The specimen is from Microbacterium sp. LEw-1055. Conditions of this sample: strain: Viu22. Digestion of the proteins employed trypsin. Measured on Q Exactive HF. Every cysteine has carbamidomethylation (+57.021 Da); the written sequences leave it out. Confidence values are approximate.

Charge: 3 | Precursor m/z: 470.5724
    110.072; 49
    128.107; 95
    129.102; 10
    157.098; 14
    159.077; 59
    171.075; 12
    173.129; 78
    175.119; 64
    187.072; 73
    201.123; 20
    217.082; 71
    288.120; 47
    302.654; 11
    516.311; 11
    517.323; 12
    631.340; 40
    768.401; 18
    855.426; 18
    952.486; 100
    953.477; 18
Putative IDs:
  VTDAAPSHDELVR: confident
PTMs: none
Precursor error: +0.5 ppm
Explained intensity: 79%
Bonds covered: 7 of 12
Precursor neutral mass: 1408.695 Da
Order not fixed by the main ion series: V1-T2, D3-A5, E10-V12
Fragment matches: 175.119 (y1), 516.311 (y4), 631.340 (y5), 768.401 (y6), 855.426 (y7), 952.486 (y8), 201.123 (b2), 173.129 (a2), 159.077 (int. DA-CO), 187.072 (int. DA), 217.082 (int. TD), 288.120 (int. TDA), 110.072 (Imm-H)